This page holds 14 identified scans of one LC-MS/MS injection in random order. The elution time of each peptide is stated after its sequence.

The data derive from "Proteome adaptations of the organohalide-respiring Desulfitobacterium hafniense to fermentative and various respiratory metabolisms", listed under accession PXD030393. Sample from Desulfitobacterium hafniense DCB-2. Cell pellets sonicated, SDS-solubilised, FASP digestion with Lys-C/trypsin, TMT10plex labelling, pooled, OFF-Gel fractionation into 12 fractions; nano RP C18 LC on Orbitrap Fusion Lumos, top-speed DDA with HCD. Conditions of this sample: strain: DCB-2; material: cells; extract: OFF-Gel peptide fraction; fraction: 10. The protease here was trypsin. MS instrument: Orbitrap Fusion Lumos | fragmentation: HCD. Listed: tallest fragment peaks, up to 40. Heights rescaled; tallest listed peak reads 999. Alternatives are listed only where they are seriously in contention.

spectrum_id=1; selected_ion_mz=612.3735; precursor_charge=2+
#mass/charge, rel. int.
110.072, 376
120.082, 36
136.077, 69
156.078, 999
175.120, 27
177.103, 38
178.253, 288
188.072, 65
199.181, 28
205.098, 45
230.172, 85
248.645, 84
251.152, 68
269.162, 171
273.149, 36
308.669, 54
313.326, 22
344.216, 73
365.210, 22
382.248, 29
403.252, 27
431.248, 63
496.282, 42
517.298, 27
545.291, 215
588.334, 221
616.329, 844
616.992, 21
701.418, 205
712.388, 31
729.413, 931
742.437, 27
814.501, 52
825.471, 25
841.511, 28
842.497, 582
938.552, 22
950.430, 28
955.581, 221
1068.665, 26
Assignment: [+229.1629]-NSNAIILLH (confidence 99%)
Annotated peaks:
  156.078 y1
  269.162 y2
  382.248 y3
  344.216 b1
  431.248 b2
  545.291 b3
  616.329 b4
  729.413 b5
  842.497 b6
  955.581 b7
  1068.665 b8
  251.152 y2-H2O
  712.388 b5-NH3
  825.471 b6-NH3
  938.552 b7-NH3
  403.252 a2
  517.298 a3
  588.334 a4
  701.418 a5
  814.501 a6
  110.072 immonium H
  230.172 tag ion
Retention time: 86.1 min

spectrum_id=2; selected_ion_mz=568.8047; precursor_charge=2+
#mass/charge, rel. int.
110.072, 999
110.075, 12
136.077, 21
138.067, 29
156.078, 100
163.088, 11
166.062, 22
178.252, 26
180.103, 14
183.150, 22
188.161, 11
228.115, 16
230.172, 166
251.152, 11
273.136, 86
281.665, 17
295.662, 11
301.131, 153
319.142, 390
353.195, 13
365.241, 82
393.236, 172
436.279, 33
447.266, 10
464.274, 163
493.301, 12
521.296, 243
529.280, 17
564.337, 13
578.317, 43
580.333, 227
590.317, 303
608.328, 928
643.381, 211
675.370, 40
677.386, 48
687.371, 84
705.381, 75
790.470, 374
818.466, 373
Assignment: [+229.1629]-YAGSPIHY (confidence 99%)
Annotated peaks:
  319.142 y2
  529.280 y4
  393.236 b1
  464.274 b2
  521.296 b3
  608.328 b4
  705.381 b5
  818.466 b6
  301.131 y2-H2O
  590.317 b4-H2O
  687.371 b5-H2O
  365.241 a1
  436.279 a2
  493.301 a3
  580.333 a4
  677.386 a5
  790.470 a6
  251.152 internal-IH
  110.072 immonium H
  136.077 immonium Y
  230.172 tag ion
Retention time: 72.7 min

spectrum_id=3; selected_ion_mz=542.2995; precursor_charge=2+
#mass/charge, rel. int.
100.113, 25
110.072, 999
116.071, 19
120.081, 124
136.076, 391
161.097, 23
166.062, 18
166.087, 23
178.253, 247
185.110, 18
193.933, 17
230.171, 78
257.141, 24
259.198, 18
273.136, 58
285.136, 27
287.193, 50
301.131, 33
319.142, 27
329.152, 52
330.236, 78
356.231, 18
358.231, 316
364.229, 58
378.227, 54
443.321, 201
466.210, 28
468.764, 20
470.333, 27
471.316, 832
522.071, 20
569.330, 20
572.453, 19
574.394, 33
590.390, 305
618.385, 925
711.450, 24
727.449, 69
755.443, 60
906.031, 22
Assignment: [+229.1629]-GALFHYF (confidence 98%)
Annotated peaks:
  166.087 y1
  329.152 y2
  466.210 y3
  287.193 b1
  358.231 b2
  471.316 b3
  618.385 b4
  755.443 b5
  378.227 b5++
  259.198 a1
  330.236 a2
  443.321 a3
  590.390 a4
  727.449 a5
  257.141 internal-FH-CO
  273.136 internal-HY-CO
  285.136 internal-FH
  301.131 internal-HY
  110.072 immonium H
  120.081 immonium F
  136.076 immonium Y
  230.171 tag ion
Retention time: 100.7 min

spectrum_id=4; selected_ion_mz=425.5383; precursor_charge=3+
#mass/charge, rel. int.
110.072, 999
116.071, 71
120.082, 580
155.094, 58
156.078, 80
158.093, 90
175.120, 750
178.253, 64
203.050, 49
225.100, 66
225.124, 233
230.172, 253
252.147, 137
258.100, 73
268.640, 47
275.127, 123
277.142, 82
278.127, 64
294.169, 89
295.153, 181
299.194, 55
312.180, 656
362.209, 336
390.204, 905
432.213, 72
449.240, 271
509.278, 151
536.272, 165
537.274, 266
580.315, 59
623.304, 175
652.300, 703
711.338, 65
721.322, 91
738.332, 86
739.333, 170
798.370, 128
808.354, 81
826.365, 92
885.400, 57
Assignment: [+229.1629]-C[+57.0215]FDSSHHR (confidence 99%)
Annotated peaks:
  175.120 y1
  312.180 y2
  449.240 y3
  225.124 y3++
  536.272 y4
  268.640 y4++
  623.304 y5
  738.332 y6
  885.400 y7
  390.204 b1
  537.274 b2
  652.300 b3
  739.333 b4
  826.365 b5
  158.093 y1-NH3
  294.169 y2-H2O
  295.153 y2-NH3
  432.213 y3-NH3
  721.322 b4-H2O
  808.354 b5-H2O
  362.209 a1
  509.278 a2
  711.338 a4
  798.370 a5
  225.100 internal-SH
  275.127 internal-HH
  110.072 immonium H
  120.082 immonium F
  230.172 tag ion
Retention time: 37.2 min

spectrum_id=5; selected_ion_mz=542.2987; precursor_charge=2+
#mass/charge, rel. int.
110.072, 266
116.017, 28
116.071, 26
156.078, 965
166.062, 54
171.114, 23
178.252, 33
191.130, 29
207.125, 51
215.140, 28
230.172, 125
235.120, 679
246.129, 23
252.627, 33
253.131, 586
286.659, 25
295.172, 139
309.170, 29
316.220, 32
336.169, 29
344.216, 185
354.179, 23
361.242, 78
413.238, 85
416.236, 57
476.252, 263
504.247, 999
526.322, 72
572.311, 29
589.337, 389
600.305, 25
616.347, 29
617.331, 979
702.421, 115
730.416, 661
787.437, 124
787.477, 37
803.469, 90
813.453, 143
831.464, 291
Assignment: [+229.1629]-NC[+57.0215]IITPH (confidence 99%)
Annotated peaks:
  156.078 y1
  253.131 y2
  354.179 y3
  344.216 b1
  504.247 b2
  617.331 b3
  730.416 b4
  831.464 b5
  235.120 y2-H2O
  336.169 y3-H2O
  600.305 b3-NH3
  813.453 b5-H2O
  316.220 a1
  476.252 a2
  589.337 a3
  702.421 a4
  803.469 a5
  215.140 internal-IT
  110.072 immonium H
  230.172 tag ion
Retention time: 64.2 min

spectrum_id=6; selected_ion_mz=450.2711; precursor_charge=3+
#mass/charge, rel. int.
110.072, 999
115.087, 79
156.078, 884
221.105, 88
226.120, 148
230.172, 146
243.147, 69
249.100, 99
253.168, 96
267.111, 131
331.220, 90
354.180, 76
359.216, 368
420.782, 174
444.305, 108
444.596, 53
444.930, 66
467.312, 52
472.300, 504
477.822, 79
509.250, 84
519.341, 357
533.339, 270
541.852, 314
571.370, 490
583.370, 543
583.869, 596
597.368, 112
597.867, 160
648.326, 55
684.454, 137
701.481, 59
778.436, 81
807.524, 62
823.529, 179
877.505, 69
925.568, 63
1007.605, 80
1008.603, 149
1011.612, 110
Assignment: [+229.1629]-EIVIRPQQH (confidence 99%)
Annotated peaks:
  156.078 y1
  509.250 y4
  778.436 y6
  877.505 y7
  359.216 b1
  472.300 b2
  571.370 b3
  684.454 b4
  420.782 b5++
  533.339 b7++
  597.368 b8++
  267.111 y2-NH3
  648.326 y5-NH3
  823.529 b5-NH3
  331.220 a1
  444.305 a2
  444.596 p-NH3+++
  226.120 internal-PQ
  354.180 internal-PQQ
  110.072 immonium H
  230.172 tag ion
  444.930 p-NH3+++ iso1
  597.867 b8++ iso1
Retention time: 63.0 min

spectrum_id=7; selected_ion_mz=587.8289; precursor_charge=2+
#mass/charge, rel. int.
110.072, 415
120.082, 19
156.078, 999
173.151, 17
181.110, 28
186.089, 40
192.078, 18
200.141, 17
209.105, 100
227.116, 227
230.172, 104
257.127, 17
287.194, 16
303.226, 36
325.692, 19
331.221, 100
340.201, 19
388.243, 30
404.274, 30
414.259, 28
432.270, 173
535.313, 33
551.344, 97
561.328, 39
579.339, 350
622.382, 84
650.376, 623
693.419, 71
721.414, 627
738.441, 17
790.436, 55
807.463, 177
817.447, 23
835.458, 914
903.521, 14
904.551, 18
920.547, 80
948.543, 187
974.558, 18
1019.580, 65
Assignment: [+229.1629]-TTFAANLAH (confidence 99%)
Annotated peaks:
  156.078 y1
  227.116 y2
  340.201 y3
  331.221 b1
  432.270 b2
  579.339 b3
  650.376 b4
  721.414 b5
  835.458 b6
  948.543 b7
  1019.580 b8
  209.105 y2-H2O
  414.259 b2-H2O
  561.328 b3-H2O
  817.447 b6-H2O
  303.226 a1
  404.274 a2
  551.344 a3
  622.382 a4
  693.419 a5
  807.463 a6
  920.547 a7
  186.089 internal-AN
  257.127 internal-AAN
  110.072 immonium H
  120.082 immonium F
  230.172 tag ion
Retention time: 74.2 min

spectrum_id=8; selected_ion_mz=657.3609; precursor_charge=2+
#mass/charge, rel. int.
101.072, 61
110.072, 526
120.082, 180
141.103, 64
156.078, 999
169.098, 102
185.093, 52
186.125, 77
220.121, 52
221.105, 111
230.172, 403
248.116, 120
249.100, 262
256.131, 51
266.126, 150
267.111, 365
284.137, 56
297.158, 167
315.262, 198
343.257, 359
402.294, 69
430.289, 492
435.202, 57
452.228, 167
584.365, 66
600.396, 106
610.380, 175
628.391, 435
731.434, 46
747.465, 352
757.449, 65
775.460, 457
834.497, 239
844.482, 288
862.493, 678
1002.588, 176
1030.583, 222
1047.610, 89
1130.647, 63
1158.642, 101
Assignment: [+229.1629]-ISPTFSPAQH (confidence 99%)
Annotated peaks:
  156.078 y1
  284.137 y2
  452.228 y4
  343.257 b1
  430.289 b2
  628.391 b4
  775.460 b5
  862.493 b6
  1030.583 b8
  1158.642 b9
  266.126 y2-H2O
  267.111 y2-NH3
  435.202 y4-NH3
  610.380 b4-H2O
  757.449 b5-H2O
  844.482 b6-H2O
  315.262 a1
  402.294 a2
  600.396 a4
  747.465 a5
  834.497 a6
  1002.588 a8
  1130.647 a9
  141.103 internal-PA-CO
  169.098 internal-PA
  185.093 internal-SP
  256.131 internal-SPA
  297.158 internal-PAQ
  101.072 immonium Q
  110.072 immonium H
  120.082 immonium F
  230.172 tag ion
Retention time: 76.6 min

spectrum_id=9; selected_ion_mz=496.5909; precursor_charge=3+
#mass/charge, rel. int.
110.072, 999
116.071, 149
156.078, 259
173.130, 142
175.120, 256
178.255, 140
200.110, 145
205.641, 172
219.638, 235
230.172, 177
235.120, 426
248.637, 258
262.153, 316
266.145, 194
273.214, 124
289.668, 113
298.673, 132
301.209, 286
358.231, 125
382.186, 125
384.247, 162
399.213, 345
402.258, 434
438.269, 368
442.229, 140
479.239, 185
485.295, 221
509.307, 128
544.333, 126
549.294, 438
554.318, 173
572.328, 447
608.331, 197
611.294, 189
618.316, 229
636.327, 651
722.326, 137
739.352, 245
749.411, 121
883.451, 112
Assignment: [+229.1629]-ATM[+15.9949]SLQDPHSR (confidence 99%)
Annotated peaks:
  175.120 y1
  262.153 y2
  399.213 y3
  200.110 y3++
  248.637 y4++
  611.294 y5
  739.352 y6
  301.209 b1
  402.258 b2
  549.294 b3
  636.327 b4
  749.411 b5
  382.186 y3-NH3
  479.239 y4-NH3
  722.326 y6-NH3
  384.247 b2-H2O
  485.295 b3-CH4SO
  572.328 b4-CH4SO
  618.316 b4-H2O
  273.214 a1
  608.331 a4
  235.120 internal-PH
  110.072 immonium H
  230.172 tag ion
Retention time: 46.2 min

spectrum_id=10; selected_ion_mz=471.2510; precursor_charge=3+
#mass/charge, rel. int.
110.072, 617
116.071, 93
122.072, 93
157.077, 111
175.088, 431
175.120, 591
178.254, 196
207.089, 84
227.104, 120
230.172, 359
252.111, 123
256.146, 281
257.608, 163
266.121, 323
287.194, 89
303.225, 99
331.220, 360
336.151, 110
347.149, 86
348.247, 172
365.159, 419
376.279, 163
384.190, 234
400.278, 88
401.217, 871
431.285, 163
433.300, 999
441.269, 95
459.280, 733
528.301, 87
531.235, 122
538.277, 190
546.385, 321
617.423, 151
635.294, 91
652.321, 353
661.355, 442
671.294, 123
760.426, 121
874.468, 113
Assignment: [+229.1629]-TQW[+15.9949]VNHPER (confidence 90%)
Annotated peaks:
  175.120 y1
  401.217 y3
  538.277 y4
  652.321 y5
  331.220 b1
  459.280 b2
  661.355 b3
  760.426 b4
  874.468 b5
  384.190 y3-NH3
  635.294 y5-NH3
  441.269 b2-H2O
  303.225 a1
  431.285 a2
  227.104 internal-PE
  252.111 internal-NH
  110.072 immonium H
  230.172 tag ion
Retention time: 48.3 min

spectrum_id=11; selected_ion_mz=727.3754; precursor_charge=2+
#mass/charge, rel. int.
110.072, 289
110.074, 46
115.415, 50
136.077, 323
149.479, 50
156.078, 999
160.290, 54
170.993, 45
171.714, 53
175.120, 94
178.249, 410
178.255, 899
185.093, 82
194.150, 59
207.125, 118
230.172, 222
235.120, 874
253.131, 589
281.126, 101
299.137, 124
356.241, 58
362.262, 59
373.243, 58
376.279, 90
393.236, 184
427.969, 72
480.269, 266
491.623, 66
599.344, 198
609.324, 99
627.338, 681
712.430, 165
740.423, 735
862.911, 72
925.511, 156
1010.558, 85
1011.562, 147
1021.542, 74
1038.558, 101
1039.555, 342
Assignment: [+229.1629]-YSFLPSNYPH (confidence 99%)
Annotated peaks:
  156.078 y1
  253.131 y2
  393.236 b1
  480.269 b2
  627.338 b3
  740.423 b4
  1038.558 b7
  235.120 y2-H2O
  609.324 b3-H2O
  599.344 a3
  712.430 a4
  1010.558 a7
  185.093 internal-PS
  281.126 internal-PSN-H2O
  299.137 internal-PSN
  110.072 immonium H
  136.077 immonium Y
  230.172 tag ion
Retention time: 92.2 min

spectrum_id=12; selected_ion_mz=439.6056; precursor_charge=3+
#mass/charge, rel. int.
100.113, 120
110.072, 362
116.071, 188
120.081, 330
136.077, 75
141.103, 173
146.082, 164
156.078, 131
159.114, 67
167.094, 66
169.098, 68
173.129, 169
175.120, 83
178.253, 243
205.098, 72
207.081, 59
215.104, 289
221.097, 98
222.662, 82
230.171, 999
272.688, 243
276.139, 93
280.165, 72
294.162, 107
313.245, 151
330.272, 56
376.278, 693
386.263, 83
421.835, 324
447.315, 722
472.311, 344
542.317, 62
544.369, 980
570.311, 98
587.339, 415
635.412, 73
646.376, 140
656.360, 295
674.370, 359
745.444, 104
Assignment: NK[+229.1629]DSVPAK[+229.1629] (confidence 99%)
Annotated peaks:
  376.278 y1
  447.315 y2
  544.369 y3
  272.688 y3++
  472.311 b2
  587.339 b3
  674.370 b4
  570.311 b3-NH3
  656.360 b4-H2O
  646.376 a4
  141.103 internal-PA-CO
  169.098 internal-PA
  230.171 tag ion
Retention time: 50.6 min

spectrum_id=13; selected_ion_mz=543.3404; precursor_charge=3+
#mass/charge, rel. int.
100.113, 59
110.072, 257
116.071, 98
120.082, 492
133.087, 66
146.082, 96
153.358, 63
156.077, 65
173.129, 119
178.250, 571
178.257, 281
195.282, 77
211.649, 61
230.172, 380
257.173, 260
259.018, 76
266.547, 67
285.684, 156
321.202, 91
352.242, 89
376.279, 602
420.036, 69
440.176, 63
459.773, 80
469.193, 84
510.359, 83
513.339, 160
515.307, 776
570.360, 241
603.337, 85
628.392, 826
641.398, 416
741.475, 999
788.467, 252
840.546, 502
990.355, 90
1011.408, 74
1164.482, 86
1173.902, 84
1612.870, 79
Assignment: [+229.1629]-GIDLLVFAGHK[+229.1629] (confidence 99%)
Annotated peaks:
  376.279 y1
  513.339 y2
  257.173 y2++
  570.360 y3
  285.684 y3++
  641.398 y4
  321.202 y4++
  788.467 y5
  515.307 b3
  628.392 b4
  741.475 b5
  840.546 b6
  110.072 immonium H
  120.082 immonium F
  230.172 tag ion
Retention time: 104.5 min

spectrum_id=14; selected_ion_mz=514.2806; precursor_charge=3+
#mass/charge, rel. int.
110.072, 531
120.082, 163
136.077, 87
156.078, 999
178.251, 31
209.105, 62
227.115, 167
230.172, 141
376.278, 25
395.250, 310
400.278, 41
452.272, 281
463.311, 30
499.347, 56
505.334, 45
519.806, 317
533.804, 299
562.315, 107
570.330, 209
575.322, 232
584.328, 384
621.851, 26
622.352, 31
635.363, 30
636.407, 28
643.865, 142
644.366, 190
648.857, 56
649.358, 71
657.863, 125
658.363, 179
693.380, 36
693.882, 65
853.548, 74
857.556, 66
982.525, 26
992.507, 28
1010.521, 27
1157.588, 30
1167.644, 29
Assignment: [+229.1629]-SK[+229.1629]DNYTFAH (confidence 99%)
Annotated peaks:
  156.078 y1
  227.115 y2
  395.250 b3++
  452.272 b4++
  533.804 b5++
  1167.644 b6
  584.328 b6++
  657.863 b7++
  693.380 b8++
  209.105 y2-H2O
  575.322 b6-H2O++
  648.857 b7-H2O++
  110.072 immonium H
  120.082 immonium F
  136.077 immonium Y
  230.172 tag ion
  649.358 b7-H2O++ iso1
  658.363 b7++ iso1
Retention time: 61.4 min